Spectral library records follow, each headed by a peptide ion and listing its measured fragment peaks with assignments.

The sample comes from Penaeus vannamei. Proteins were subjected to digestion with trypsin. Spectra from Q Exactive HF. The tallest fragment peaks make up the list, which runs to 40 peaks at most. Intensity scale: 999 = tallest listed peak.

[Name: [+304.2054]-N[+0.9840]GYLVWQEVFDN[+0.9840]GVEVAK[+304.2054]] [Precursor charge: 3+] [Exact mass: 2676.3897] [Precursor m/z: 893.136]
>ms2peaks
1. 852.472|999 "b5"
2. 522.350|539 "y2"
3. 451.313|420 "y1"
4. 750.461|398 "y4"
5. 753.403|384 "b4"
6. 159.092|350 "Imm-W"
7. 420.234|266 "b1"
8. 315.145|251 "internal-WQ"
9. 621.419|240 "y3"
10. 1038.551|218 "b6"
11. 444.188|210 "internal-WQE"
12. 648.331|194
13. 258.108|190 "internal-QE"
14. 1295.652|145 "b8"
15. 223.201|139
16. 640.319|129 "b3"
17. 221.194|121
18. 205.190|120
19. 906.555|111 "y6"
20. 1283.674|104 "y9"
21. 305.207|102
22. 203.184|98
23. 298.118|96
24. 519.779|91
25. 139.086|89
26. 1166.610|89 "b7"
27. 149.117|86
28. 141.093|84
29. 1136.602|83 "y8"
30. 1021.573|82 "y7"
31. 147.110|77
32. 1394.717|77 "b9"
33. 219.192|71
34. 732.453|65 "y4-18"
35. 229.118|64 "internal-EV"
36. 204.113|59
37. 201.182|56
38. 851.474|56
39. 378.129|55 "internal-FDN[+0.9840]"
40. 410.135|54
Estimated confidence: 99%

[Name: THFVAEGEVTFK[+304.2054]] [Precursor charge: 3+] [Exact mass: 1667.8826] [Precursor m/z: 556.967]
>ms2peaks
1. 451.315|999 "y1"
2. 110.072|846 "Imm-H"
3. 201.182|533
4. 219.193|524
5. 136.076|417
6. 221.194|290
7. 203.184|288
8. 305.209|287
9. 175.119|271
10. 145.099|254
11. 598.386|241 "y2"
12. 386.181|232 "b3"
13. 239.114|214 "b2"
14. 476.302|214
15. 147.110|200
16. 163.111|193
17. 871.398|190 "b8"
18. 323.218|190
19. 160.088|185
20. 143.099|180
21. 153.108|176
22. 141.093|172
23. 699.438|161 "y3"
24. 807.535|157
25. 156.077|152
26. 159.104|148
27. 931.460|147
28. 102.055|138 "Imm-E"
29. 253.079|127
30. 221.128|127
31. 201.123|127
32. 205.191|126
33. 583.336|125
34. 223.201|124
35. 163.097|122
36. 485.249|121 "b4"
37. 418.295|115
38. 139.087|111
39. 320.194|111
40. 158.080|108
Estimated confidence: 99%

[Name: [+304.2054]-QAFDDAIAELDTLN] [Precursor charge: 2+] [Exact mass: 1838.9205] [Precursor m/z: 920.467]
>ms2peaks
1. 952.464|999 "b6"
2. 1065.552|499 "b7"
3. 201.087|383
4. 253.079|362
5. 433.268|328 "b1"
6. 881.423|309 "b5"
7. 476.737|306
8. 312.155|283
9. 533.281|226
10. 1265.627|223 "b9"
11. 418.289|203
12. 217.082|197
13. 201.181|182
14. 262.103|178
15. 305.207|175
16. 1136.580|174 "b8"
17. 215.138|174
18. 133.061|171 "y1"
19. 451.314|168
20. 147.076|161
21. 441.213|160
22. 130.050|159
23. 110.071|157
24. 145.100|155
25. 104.053|152
26. 568.796|150
27. 766.401|148 "b4"
28. 187.144|142
29. 504.307|141 "b2"
30. 219.193|139
31. 175.119|132
32. 141.093|125
33. 147.109|117
34. 452.273|115
35. 203.183|113
36. 246.145|112 "y2"
37. 157.096|111
38. 330.165|106 "y3-17"
39. 149.116|105
40. 1336.486|100
Estimated confidence: 99%